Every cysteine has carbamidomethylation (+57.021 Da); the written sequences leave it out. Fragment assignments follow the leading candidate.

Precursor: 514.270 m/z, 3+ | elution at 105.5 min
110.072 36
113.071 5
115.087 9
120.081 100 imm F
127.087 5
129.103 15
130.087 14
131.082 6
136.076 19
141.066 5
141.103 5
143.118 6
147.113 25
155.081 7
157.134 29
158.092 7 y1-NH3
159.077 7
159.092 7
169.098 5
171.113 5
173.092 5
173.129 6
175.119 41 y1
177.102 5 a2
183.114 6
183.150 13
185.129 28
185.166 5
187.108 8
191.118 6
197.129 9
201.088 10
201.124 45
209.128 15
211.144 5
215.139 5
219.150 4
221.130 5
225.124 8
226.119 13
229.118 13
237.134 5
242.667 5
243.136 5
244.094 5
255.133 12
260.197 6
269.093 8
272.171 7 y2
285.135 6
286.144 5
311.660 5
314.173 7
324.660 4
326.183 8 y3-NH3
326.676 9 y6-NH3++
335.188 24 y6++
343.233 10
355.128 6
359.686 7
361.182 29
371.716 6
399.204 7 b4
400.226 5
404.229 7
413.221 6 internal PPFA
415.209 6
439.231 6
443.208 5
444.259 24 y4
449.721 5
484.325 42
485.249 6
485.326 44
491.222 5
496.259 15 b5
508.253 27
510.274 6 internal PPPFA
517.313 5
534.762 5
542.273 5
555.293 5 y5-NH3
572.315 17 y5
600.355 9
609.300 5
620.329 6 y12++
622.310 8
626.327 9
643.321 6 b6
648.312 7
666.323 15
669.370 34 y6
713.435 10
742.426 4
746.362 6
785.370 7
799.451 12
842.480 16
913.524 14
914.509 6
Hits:
* FGPPPFASAPQTAPR - confident
Mods: none
Elemental formula: C72H105N19O19
Monoisotopic mass: 1539.7834 Da
Share of listed intensity explained: 28%
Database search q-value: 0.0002
Observed mass: 1539.788 Da
Probable co-eluting peptide: TGFHVGFEGTFGER/3 at m/z 514.25, with 159.077 = b2, 361.182 = y3, 443.208 = b4, 508.253 = y4, 542.273 = b5, 609.300 = y5, 666.323 = y6, 746.362 = b7

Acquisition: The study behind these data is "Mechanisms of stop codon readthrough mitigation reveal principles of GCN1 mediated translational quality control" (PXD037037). Organisms in this study: Caenorhabditis elegans and Homo sapiens. The sample was digested using trypsin. Fragmentation was carried out by HCD, with Q Exactive HF as the instrument.